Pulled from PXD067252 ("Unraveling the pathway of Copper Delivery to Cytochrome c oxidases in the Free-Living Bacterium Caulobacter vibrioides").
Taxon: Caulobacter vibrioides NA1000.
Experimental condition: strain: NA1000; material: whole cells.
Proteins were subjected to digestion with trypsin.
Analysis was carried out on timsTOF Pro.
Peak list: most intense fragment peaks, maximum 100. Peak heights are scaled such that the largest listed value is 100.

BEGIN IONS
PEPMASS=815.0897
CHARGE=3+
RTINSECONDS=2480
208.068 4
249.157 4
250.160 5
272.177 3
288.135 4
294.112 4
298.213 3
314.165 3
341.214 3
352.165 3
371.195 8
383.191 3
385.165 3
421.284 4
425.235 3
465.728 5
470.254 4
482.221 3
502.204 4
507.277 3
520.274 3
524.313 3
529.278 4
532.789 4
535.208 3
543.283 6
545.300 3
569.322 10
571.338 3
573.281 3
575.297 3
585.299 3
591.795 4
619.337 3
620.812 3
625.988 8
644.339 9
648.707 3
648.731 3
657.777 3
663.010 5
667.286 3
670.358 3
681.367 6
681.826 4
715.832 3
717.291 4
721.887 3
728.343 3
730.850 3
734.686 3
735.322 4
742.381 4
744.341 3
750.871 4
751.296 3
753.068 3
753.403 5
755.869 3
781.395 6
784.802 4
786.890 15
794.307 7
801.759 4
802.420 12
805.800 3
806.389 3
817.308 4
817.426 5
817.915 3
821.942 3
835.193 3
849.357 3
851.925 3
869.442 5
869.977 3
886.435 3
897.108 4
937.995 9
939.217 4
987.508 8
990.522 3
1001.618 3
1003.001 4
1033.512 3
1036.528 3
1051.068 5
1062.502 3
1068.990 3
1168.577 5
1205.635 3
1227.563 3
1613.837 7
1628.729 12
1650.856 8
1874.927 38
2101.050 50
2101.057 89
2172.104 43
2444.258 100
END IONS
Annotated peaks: 371.20 b4 | 470.25 b5 | 569.32 b6 | 620.81 y11++ | 753.07 y21+++ | 753.40 y21+++ M+1 | 802.42 y7 | 869.44 y16++ | 987.51 y18++ | 1036.53 y9 | 1650.86 y15 | 1874.93 y17
Plausible peptides:
1. ADAIVVHSPAELFGPHGAALWER, probability 0.90
Mods: none
Monoisotopic mass: 2442.2444 Da
Precursor mass error: +1.2 ppm
Matched intensity: 15%
Source protein: Bifunctional regulator KidO (kidO, A0A0H3CDS3)
Precursor neutral mass: 2442.247 Da